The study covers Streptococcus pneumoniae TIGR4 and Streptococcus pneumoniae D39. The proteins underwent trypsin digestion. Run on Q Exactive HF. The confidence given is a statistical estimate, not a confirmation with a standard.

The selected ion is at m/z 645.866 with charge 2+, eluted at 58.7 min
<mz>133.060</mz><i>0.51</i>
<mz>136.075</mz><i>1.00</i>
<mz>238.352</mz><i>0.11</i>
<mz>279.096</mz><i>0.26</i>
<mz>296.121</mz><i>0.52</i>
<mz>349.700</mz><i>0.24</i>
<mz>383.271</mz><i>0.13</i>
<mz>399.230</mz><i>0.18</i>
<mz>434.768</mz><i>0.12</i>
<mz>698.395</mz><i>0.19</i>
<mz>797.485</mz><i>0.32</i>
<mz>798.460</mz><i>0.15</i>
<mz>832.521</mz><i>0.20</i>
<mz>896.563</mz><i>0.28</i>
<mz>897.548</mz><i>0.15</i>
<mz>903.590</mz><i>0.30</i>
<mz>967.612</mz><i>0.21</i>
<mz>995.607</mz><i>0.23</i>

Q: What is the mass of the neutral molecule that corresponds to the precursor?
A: 1289.717 Da, found by subtracting 1.00728 from the m/z and multiplying the difference by 2.

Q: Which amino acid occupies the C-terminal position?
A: N (asparagine).

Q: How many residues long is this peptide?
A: Residues: 11.

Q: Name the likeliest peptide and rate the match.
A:
#1 ILRPAM[Oxidation]VVVYN | 99%

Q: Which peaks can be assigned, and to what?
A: 133.060: y1, 136.075: Imm-Y, 279.096: y2-NH3, 296.121: y2, 349.700: b6 2+, 383.271: b3, 399.230: b7 2+, 698.395: b6, 797.485: b7, 995.607: b9

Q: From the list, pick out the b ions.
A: b3, b6, b7 and b9.

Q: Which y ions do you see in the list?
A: y1 and y2.

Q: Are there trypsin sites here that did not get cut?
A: No, none.